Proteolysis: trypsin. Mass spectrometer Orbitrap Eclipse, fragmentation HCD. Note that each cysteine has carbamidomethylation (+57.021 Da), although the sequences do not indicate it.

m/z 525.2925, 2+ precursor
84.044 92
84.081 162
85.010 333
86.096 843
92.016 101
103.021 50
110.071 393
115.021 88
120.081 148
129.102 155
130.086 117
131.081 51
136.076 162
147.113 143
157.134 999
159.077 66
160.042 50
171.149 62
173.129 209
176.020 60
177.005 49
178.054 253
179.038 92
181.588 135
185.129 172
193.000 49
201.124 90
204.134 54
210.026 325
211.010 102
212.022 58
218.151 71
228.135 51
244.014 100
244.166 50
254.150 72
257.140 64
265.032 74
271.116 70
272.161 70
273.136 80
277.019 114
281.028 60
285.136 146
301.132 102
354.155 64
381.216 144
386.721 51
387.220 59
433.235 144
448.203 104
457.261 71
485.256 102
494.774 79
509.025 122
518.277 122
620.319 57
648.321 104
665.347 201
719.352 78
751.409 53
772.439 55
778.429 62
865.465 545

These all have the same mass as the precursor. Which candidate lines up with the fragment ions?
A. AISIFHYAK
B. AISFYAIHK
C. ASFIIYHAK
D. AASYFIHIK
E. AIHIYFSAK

AISIFHYAK, choice A.

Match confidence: 99%
Peaks accounted for: 157.134 (a(2)); 86.096 (imm. L/I); 865.465 (y(7)); 110.071 (imm. H); 665.347 (y(5)); 185.129 (b(2)); 84.081 (imm. K-NH3); 136.076 (imm. Y); 129.102 (y(1)-H2O); 120.081 (imm. F); 285.136 (internal FH); 433.235 (y(7)++); 381.216 (y(3)); 147.113 (y(1)); 518.277 (y(4)); 130.086 (y(1)-NH3); 448.203 (internal FHY); 648.321 (y(5)-NH3); 301.132 (internal HY); 485.256 (internal SIFH); 201.124 (y(2)-NH3); 273.136 (internal HY-CO); 254.150 (b(3)-H2O); 218.151 (y(2)); 272.161 (b(3)); 257.140 (internal FH-CO); 778.429 (y(6)); 244.166 (a(3))